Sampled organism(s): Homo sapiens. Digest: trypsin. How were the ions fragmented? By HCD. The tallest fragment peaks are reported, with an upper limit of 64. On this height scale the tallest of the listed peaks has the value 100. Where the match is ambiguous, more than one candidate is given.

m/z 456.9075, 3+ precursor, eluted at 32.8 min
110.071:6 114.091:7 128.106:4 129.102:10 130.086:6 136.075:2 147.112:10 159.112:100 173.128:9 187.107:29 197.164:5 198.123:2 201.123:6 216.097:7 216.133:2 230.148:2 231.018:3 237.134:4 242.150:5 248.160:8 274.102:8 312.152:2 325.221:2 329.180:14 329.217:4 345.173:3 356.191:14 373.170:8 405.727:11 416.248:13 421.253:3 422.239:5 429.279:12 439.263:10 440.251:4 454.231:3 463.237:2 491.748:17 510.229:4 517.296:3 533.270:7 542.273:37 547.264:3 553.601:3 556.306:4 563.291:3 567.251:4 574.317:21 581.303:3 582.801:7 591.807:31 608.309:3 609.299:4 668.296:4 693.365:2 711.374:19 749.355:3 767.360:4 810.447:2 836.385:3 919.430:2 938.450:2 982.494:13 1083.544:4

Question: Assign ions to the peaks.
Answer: 159.112: a2, 542.273: y11^2+, 591.807: y12^2+, 187.107: b2, 574.317: y6, 711.374: y7, 491.748: y10^2+, 356.191: y7^2+, 416.248: y4, 982.494: y10, 405.727: y8^2+, 129.102: y1-H2O, 147.112: y1, 173.128: internal VT-CO, 248.160: y2, 373.170: internal VTGD, 274.102: internal TGD, 582.801: y12-H2O^2+, 533.270: y11-H2O^2+, 130.086: y1-NH3, 201.123: internal VT, 110.071: imm. H, 556.306: y6-H2O, 1083.544: y11, 237.134: internal VH, 517.296: y5, 454.231: y9-H2O^2+, 693.365: y7-H2O, 463.237: y9^2+, 230.148: y2-H2O, 810.447: y8

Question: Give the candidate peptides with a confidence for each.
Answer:
1. SVVTGDVHGTPATK (prob. 99%)

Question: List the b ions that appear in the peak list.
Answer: b2.

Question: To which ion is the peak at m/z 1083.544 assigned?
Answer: That's y11 at m/z 1083.544, in other words the last 11 residues (TGDVHGTPATK), charge 1+.

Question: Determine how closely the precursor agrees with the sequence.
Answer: The theoretical value, m/z 456.9088, yields a relative error of -2.8 ppm.

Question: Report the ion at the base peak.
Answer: It is a2 at m/z 159.112: the first 2 residues (SV), charge 1+, minus CO.